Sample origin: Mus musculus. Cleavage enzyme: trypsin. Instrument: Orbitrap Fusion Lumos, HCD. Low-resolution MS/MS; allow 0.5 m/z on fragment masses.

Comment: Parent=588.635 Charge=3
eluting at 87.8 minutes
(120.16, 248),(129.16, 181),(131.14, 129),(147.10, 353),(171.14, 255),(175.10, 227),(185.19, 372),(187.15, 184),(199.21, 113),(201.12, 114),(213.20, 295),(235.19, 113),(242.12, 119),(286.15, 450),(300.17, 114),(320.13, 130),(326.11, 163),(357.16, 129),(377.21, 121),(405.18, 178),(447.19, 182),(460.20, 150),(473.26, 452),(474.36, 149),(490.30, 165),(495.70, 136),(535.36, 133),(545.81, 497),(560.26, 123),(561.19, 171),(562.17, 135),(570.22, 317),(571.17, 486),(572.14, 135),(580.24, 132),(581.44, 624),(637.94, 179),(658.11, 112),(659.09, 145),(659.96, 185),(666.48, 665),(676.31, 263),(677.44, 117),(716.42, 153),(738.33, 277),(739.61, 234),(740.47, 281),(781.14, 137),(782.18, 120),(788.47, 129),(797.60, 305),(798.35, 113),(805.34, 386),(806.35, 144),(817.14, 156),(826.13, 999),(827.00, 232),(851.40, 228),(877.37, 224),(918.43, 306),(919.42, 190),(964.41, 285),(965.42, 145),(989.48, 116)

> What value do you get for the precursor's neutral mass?
Using (m/z − 1.00728) × 3, the mass is 1762.883 Da.

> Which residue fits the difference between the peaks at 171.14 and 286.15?
Here the gap is 115.01, a match for aspartate (D) with its residue mass of 115.03.

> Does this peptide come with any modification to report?
No, none to report.

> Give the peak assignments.
175.10 -> y1; 447.19 -> y4; 676.31 -> y6; 805.34 -> y7; 918.43 -> y8; 460.20 -> y8^2; 989.48 -> y9; 495.70 -> y9^2; 545.81 -> y10^2; 581.44 -> y11^2; 637.94 -> y12^2; 666.48 -> y13^2; 797.60 -> y15^2; 826.13 -> y16^2; 171.14 -> b2; 286.15 -> b3; 490.30 -> b5; 405.18 -> a4; 120.16 -> imm F; 677.44 -> y6 isotope; 806.35 -> y7 isotope; 919.42 -> y8 isotope

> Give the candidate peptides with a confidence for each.
IGDFGLATALENDGKSR
Chance of being right: 99%

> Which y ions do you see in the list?
y1, y4, y6, y7, y8, y9, y10, y11, y12, y13, y15 and y16.

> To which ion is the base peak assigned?
The peak at m/z 826.13 belongs to y16^2, i.e. the last 16 residues (GDFGLATALENDGKSR), charge 2+.